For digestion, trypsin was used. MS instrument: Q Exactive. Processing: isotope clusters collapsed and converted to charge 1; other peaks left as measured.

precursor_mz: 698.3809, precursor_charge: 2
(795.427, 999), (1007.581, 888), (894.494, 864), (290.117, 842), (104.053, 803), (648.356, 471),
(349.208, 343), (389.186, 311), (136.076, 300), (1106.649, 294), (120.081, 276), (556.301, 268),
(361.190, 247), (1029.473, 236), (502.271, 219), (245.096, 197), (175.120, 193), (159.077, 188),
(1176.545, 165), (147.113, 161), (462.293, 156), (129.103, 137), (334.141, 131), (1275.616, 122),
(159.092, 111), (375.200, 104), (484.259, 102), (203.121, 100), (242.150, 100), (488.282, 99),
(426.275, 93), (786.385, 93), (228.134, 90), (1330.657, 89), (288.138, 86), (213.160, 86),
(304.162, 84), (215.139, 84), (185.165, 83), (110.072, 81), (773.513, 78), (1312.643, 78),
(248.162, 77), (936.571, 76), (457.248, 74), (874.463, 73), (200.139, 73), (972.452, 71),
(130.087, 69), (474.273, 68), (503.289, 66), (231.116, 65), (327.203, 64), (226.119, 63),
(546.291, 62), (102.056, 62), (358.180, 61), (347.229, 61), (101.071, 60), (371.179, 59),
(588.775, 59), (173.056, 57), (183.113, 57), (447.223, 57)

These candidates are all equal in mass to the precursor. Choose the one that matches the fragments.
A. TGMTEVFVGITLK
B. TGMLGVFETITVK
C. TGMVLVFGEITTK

The peptide is TGMVLVFGEITTK (C). How many b and y ions does each candidate match? 4 for A, 5 for B and 13 for C.

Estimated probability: 0.99
Ions assigned: y(7) (795.43); y(9) (1007.58); y(8) (894.49); b(3) (290.12); Imm-M (104.05); y(6) (648.36); y(3) (349.21); b(4) (389.19); y(10) (1106.65); Imm-F (120.08); a(4) (361.19); b(5) (502.27); b(2) (159.08); y(1) (147.11); y(4) (462.29); y(1)-H2O (129.10); internal FGE (334.14); b(5)-H2O (484.26); internal MV-CO (203.12); internal GMV (288.14); internal VL (213.16); internal IT (215.14); internal VL-CO (185.17); y(2) (248.16); y(1)-NH3 (130.09); a(5) (474.27); internal MV (231.12); Imm-E (102.06); b(4)-H2O (371.18); internal FGEI (447.22)